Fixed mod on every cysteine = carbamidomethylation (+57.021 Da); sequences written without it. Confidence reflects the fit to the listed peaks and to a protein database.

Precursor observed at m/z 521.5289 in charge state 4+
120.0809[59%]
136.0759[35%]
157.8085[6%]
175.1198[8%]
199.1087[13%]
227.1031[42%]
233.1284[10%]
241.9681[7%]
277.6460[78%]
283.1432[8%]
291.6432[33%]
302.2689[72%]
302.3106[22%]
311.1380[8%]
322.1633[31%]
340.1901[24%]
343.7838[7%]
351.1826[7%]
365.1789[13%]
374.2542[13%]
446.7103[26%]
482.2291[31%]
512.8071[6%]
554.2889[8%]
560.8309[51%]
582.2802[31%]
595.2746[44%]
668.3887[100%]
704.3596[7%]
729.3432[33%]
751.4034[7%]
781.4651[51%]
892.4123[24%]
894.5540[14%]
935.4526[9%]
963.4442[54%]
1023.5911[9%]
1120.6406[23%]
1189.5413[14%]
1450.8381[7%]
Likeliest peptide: [+27.9949]-RHPYFYAPELLFFAKR
Conf.: probable
Formula: C103H143N25O22 | Error: +1.2 ppm | Intensity explained: 77% | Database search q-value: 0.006 | Protein's organism: Homo sapiens | Residues whose order the peaks leave open: R1-H2, P3-Y4, A14-K15
Ion assignments: y1 175.1198, y3 374.2542, y5 668.3887, y6 781.4651, y7 894.5540, y8 1023.5911, y9 1120.6406, y9++ 560.8309, y12++ 751.4034, b2 322.1633, b4 582.2802, b4++ 291.6432, b5 729.3432, b5++ 365.1789, b6 892.4123, b6++ 446.7103, b7 963.4442, b7++ 482.2291, b9 1189.5413, b9++ 595.2746, a7 935.4526, int(PE-CO) 199.1087, int(PE) 227.1031, int(YF-CO) 283.1432, int(YF) 311.1380, int(PEL) 340.1901, immonium F 120.0809, immonium Y 136.0759

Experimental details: The biological source of the sample is Homo sapiens. Experimental condition: material: sural nerve. The proteins were cleaved with trypsin. Instrument = Q Exactive HF; fragmentation = HCD.